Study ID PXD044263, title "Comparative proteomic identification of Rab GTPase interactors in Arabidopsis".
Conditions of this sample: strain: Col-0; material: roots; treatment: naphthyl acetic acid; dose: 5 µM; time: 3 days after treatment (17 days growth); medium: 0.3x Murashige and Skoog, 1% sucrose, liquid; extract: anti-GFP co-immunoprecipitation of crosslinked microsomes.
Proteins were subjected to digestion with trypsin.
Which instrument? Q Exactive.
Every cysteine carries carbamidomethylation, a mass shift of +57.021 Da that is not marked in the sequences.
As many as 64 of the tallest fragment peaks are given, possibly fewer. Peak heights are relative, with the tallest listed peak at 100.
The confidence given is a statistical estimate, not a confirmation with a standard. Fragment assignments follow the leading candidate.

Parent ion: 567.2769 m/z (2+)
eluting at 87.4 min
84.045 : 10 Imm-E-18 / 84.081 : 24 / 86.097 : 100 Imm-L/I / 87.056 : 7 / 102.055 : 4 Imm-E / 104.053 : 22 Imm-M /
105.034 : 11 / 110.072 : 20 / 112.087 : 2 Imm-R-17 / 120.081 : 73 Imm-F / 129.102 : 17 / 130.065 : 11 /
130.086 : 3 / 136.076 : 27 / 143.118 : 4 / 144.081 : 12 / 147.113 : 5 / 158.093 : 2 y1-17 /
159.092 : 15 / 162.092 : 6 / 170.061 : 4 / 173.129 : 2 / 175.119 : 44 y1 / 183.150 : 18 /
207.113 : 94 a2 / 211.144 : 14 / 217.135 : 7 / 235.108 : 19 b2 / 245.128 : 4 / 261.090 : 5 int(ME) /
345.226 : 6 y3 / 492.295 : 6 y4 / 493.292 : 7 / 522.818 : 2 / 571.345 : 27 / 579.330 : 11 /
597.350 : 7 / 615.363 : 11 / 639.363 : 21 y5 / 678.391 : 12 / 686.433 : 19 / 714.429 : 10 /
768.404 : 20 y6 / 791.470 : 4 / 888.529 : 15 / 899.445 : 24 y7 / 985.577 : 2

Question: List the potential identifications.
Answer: SFMEFFGIR
Match confidence: 0.99
Probable co-eluting peptide: RLPFTVPPLVFSAVR (3+), giving y5 579.330, b5 615.363, y6 678.391, b6 714.429, y8 888.529